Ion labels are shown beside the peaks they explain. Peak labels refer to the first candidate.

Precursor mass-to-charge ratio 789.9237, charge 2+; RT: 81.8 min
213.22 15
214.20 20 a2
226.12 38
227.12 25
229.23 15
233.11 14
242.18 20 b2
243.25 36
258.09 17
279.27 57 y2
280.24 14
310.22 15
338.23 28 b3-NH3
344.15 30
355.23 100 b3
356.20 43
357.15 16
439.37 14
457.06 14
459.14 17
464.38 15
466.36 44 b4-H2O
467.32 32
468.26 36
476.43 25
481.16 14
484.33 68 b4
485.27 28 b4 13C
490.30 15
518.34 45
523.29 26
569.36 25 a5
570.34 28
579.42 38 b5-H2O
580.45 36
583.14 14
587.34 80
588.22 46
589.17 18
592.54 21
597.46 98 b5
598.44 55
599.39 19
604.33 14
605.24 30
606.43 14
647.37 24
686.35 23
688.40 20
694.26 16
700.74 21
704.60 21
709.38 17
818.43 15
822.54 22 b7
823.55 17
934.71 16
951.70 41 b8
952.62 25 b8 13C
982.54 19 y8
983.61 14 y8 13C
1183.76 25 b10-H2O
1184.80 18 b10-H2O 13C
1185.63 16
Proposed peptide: QLLEIPQEYSVLF - 99%
Modified residues: none
Calculated monoisotopic mass: 1577.8341 Da
Share of listed intensity explained: 38%
Cleavages seen: 7 of 12
Stretches of unproven order: Q1-L2, P6-Q7, Y9-V11, L12-F13

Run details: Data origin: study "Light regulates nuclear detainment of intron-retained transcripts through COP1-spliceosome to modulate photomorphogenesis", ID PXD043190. The biological material was derived from Arabidopsis thaliana. Recorded for this sample: genotype: DCS4 overexpression (Flag tag); treatment: immunoprecipitation bait DCS4 (Flag tag). Proteolytic enzyme: trypsin. Acquired on Orbitrap Fusion with HCD. Fragment masses are of low resolution, good to about 0.5 m/z.